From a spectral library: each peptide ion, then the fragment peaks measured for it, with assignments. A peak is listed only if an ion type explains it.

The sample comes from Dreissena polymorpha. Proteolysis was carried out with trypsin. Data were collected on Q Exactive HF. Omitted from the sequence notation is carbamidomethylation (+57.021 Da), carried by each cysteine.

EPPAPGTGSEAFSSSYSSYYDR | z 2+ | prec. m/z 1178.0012
169.097 11 int(PA)
175.119 36 y1
199.107 10 a2
209.092 45 b2-H2O
256.130 22 int(PGT)
290.145 7 y2
306.144 87 b3-H2O
453.207 8 y3
703.297 10 y5
790.333 22 y6
953.398 10 y7
971.908 8 y18-H2O++
980.916 100 y18++
1040.435 22 y8
1113.494 12 y21++
1113.993 22 y21++ isotope
1127.467 34 y9
1214.501 56 y10
1361.565 47 y11
1432.603 41 y12
1561.656 12 y13
1648.660 8 y14
1705.694 36 y15
1863.768 13 y17
1960.836 85 y18
2128.918 11 y20
Assignment confidence: 0.99

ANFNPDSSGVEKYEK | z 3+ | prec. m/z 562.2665
120.081 50 F immonium
129.103 100 y1-H2O
130.086 17 y1-NH3
136.075 15 Y immonium
147.113 30 y1
158.093 5 a2
169.061 12 b2-NH3
186.088 35 b2
258.145 5 y2-H2O
439.220 10 y3
619.801 33 y11++
678.347 41 y5-H2O
852.440 4 y7
939.474 5 y8
1026.510 17 y9
1141.539 10 y10
1238.592 6 y11
Assignment confidence: 0.99

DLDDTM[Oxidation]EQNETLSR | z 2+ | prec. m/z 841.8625
175.119 18 y1
201.123 100 a2
229.118 26 b2
262.150 31 y2
314.095 8 int(DDT-H2O)
332.107 6 int(DDT)
344.145 9 b3
375.234 25 y3
476.283 36 y4
542.208 6 b5-H2O
560.224 5 b5
605.325 16 y5
719.367 43 y6
830.402 8 y7-NH3
847.430 34 y7
976.467 41 y8
1059.503 28 y9-CH4SO
1123.496 19 y9
1160.546 7 y10-CH4SO
1161.551 7 y10-CH4SO isotope
Assignment confidence: 0.99

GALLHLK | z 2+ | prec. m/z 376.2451
84.081 17 K-NH3 immonium
86.097 100 L/I immonium
101.071 30 a2
101.108 1 K immonium
110.072 21 H immonium
129.066 10 b2
129.102 24 y1-H2O
130.087 9 y1-NH3
147.113 15 y1
242.150 2 b3
260.197 12 y2
312.216 4 y5++
347.734 2 y6++
364.234 19 int(LLH)
397.255 12 y3
477.317 1 int(LLHL)
492.290 7 b5
510.341 14 y4
623.422 4 y5
Assignment confidence: 0.99

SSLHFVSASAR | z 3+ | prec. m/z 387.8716
86.097 34 L/I immonium
110.072 100 H immonium
120.081 65 F immonium
131.082 21 int(SA-CO)
147.076 31 a2
158.092 20 y1-NH3
159.076 17 int(SA)
175.071 19 b2
175.119 47 y1
223.155 9 int(LH-CO)
229.130 13 y2-NH3
246.107 3 int(SAS)
246.156 15 y2
251.150 35 int(LH)
257.139 14 int(HF-CO)
285.134 22 int(HF)
316.162 10 y3-NH3
320.172 12 int(SLH-H2O)
333.188 58 y3
338.183 17 int(SLH)
397.219 16 a4
404.225 39 y4
425.214 26 b4
428.725 4 y8-H2O++
437.731 23 y8++
473.246 9 y5-H2O
485.249 4 int(SLHF)
491.257 89 y5
544.287 9 a5
554.273 4 b5-H2O
572.284 15 b5
590.325 40 y6
671.344 3 b6
719.383 4 y7-H2O
737.394 57 y7
Assignment confidence: 0.99

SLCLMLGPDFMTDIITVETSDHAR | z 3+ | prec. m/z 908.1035
201.123 27 b2
213.086 20 int(PD)
245.130 8 int(LM)
246.126 22 int(LC-CO)
246.153 7 y2
270.107 22 int(GPD)
274.121 31 int(LC)
343.144 8 b3-H2O
360.154 19 int(PDF)
361.153 45 b3
383.218 54 y3
405.163 29 int(CLM)
417.174 10 int(GPDF)
456.226 22 b4-H2O
474.238 9 b4
585.271 7 y5
686.319 34 y6
707.265 9 int(PDFMTD)
815.367 45 y7
914.427 31 y8
1015.478 100 y9
1128.564 79 y10
1241.648 34 y11
1356.665 34 y12
1457.725 63 y13
1588.761 22 y14
Assignment confidence: 0.99